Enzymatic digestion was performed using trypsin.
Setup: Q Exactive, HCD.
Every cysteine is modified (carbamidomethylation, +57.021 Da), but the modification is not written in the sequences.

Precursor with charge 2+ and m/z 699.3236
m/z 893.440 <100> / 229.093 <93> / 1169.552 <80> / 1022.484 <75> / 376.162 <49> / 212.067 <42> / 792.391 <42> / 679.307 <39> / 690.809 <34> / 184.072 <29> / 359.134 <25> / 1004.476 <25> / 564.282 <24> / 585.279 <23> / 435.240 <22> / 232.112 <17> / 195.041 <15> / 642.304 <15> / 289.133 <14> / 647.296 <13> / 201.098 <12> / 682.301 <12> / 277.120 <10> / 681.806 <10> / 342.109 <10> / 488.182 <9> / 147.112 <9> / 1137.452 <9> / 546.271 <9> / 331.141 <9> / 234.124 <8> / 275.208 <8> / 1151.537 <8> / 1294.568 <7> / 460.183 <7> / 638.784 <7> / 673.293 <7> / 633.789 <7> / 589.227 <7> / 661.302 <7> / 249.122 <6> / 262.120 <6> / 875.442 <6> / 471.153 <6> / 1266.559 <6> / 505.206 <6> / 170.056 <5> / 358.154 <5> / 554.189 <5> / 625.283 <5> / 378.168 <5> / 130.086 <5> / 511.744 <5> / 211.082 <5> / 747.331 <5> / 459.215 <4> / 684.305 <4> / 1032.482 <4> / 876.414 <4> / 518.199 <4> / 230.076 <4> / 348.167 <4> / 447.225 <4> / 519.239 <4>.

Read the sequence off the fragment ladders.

Precursor: m/z 699.3236; charge: 2+; neutral mass: 1396.633 Da.

For the y series, read from the C-terminus and start from water plus a proton (19.018):
y1 147.112: +128.094 = K
y2 275.208: +128.096 = K
y3 435.240: +160.032 = C(+57.02)
y4 564.282: +129.042 = E
y5 679.307: +115.025 = D
y6 792.391: +113.084 = L/I
y7 893.440: +101.049 = T
y8 1022.484: +129.044 = E
y9 1169.552: +147.068 = F
Between the last y ion and the whole peptide (MH+): 228.09 = a gap consistent with M + P, or N + N

b series, N-terminal end first, starting from the mass of a proton (1.007):
b2 229.093: +228.086 = a gap consistent with M + P, or N + N
b3 376.162: +147.069 = F
b4 505.206: +129.044 = E

These steps get as far as [228.086]FETLDECKK, leaving the gaps open. I and L are not distinguished.

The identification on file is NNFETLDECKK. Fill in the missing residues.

228.086 Da is NN, whose residues add up to 228.086.
The peptide's calculated mass is 1396.629 Da.

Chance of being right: 0.99
Peak annotations: 130.086 is y1-17, 147.112 is y1, 201.098 is a2, 211.082 is b2-18, 212.067 is b2-17, 229.093 is b2, 234.124 is int(NF-28), 249.122 is int(FE-28), 262.120 is int(NF), 275.208 is y2, 277.120 is int(FE), 289.133 is int(CK), 348.167 is a3, 358.154 is b3-18, 359.134 is b3-17, 376.162 is b3, 378.168 is int(FET), 435.240 is y3, 447.225 is y7(2+), 488.182 is b4-17, 505.206 is b4, 511.744 is y8(2+), 546.271 is y4-18, 564.282 is y4, 585.279 is y9(2+), 589.227 is b5-17, 633.789 is y10-17(2+), 642.304 is y10(2+), 661.302 is y5-18, 679.307 is y5, 690.809 is prec-17(2+), 792.391 is y6, 876.414 is y7-17, 893.440 is y7, 1004.476 is y8-18, 1022.484 is y8, 1151.537 is y9-18, 1169.552 is y9, 1266.559 is y10-17